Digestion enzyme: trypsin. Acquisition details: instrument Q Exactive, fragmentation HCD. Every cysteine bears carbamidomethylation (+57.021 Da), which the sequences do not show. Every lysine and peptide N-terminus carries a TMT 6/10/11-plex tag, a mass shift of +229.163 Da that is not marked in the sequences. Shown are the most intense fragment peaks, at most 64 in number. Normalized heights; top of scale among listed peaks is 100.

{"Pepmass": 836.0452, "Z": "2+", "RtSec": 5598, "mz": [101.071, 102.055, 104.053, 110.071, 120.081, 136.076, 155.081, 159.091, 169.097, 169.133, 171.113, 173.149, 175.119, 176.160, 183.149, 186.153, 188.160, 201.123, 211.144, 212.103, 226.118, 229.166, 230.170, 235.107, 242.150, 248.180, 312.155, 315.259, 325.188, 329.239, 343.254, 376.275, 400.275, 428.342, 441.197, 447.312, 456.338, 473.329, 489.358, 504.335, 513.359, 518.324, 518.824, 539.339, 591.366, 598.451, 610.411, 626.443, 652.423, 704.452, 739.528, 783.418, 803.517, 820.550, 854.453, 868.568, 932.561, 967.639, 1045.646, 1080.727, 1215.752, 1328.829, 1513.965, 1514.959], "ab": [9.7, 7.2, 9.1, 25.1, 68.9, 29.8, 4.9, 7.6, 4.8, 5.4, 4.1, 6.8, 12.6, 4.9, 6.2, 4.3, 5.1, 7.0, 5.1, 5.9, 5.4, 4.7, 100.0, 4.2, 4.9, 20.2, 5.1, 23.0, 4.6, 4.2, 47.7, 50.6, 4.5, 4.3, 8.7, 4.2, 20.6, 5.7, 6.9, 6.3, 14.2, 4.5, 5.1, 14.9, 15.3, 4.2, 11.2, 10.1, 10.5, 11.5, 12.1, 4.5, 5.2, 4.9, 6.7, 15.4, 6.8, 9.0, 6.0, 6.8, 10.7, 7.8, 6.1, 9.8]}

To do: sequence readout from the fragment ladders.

A precursor at m/z 836.0452 with charge 2+ means a neutral mass of 1670.076 Da.

y series, read from the C-terminus, beginning at water plus a proton (19.018):
y1 376.275: +357.257 = K(+229.16)
y2 504.335: +128.060 = Q
y3 591.366: +87.031 = S
y4 704.452: +113.086 = L/I
y5 803.517: +99.065 = V
y6 932.561: +129.044 = E
y7 1045.646: +113.085 = L/I
y9 1215.752: +170.106 = maybe A + V, or G + L/I; order not shown
y10 1328.829: +113.077 = L/I
Delta mass, final y ion to intact peptide (MH+): 342.25 = L/I with the terminal +229.16

Reading from the N-terminal end, the b series starts at a proton (1.007):
b1 343.254: +342.247 = L/I with the terminal +229.16
b2 456.338: +113.084 = L/I
b3 513.359: +57.021 = G
b4 626.443: +113.084 = L/I
b5 739.528: +113.085 = L/I
b6 868.568: +129.040 = E
b7 967.639: +99.071 = V
b8 1080.727: +113.088 = L/I
Step from the final b ion to the whole peptide (MH+ - H2O): 572.35 = an unread stretch

Peptide: LIGLLEVLSQK | calculated mass: 1670.075 Da. Caveat: nothing in these steps tells L from I.

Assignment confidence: 99%
Ion assignments:
- immonium Q, 101.071
- immonium E, 102.055
- whole tag, 230.170
- a1, 315.259
- b1, 343.254
- y1, 376.275
- a2, 428.342
- b2, 456.338
- y2, 504.335
- b3, 513.359
- y3, 591.366
- a4, 598.451
- b4, 626.443
- y4, 704.452
- b5, 739.528
- y5, 803.517
- b6, 868.568
- y6, 932.561
- b7, 967.639
- y7, 1045.646
- b8, 1080.727
- y9, 1215.752
- y10, 1328.829